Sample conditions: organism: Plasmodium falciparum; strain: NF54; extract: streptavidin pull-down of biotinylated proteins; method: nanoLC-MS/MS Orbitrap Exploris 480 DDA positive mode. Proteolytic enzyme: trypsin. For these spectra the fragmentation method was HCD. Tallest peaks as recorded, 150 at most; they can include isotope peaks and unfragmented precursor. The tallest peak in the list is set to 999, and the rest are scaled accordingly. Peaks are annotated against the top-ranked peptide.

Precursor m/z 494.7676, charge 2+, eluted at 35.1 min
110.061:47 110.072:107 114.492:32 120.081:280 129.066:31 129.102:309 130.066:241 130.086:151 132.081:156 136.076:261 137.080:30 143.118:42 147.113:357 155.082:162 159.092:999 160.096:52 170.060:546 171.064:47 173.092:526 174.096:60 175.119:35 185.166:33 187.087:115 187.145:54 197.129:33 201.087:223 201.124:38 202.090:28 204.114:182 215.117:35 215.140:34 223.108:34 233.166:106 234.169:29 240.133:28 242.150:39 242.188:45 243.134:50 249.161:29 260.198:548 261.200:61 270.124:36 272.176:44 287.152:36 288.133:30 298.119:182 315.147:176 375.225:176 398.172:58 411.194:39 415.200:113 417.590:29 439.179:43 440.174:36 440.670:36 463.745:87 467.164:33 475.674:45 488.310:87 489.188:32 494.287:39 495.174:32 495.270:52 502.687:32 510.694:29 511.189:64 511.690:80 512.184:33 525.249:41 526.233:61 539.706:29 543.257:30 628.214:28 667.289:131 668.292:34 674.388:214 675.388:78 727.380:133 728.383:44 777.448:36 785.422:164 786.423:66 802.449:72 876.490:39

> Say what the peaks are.
| m/z | ion |
|---|---|
| 147.11 | y1 +K |
| 260.20 | y2 +L |
| 375.23 | y3 +D |
| 488.31 | y4 +I |
| 674.39 | y5 +W |
| 802.45 | y6 +Q |
| 315.15 | b2 +WQ |
| 129.10 | y1-H2O |
| 130.09 | y1-NH3 |
| 242.19 | y2-H2O |
| 785.42 | y6-NH3 |
| 298.12 | b2-NH3 |
| 287.15 | a2 |
| 415.20 | int(WID) |
| 543.26 | int(QWID) |
| 159.09 | W immonium |
| 160.10 | W immonium 13C |
| 261.20 | y2 13C |
| 675.39 | y5 13C |
| 786.42 | y6-NH3 13C |

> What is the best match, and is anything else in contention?
WQWIDLK
Reliability: confident, 99%

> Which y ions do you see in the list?
y1, y2, y3, y4, y5 and y6.

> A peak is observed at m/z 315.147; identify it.
That peak, m/z 315.147, is b2: the first 2 residues (WQ), charge 1+.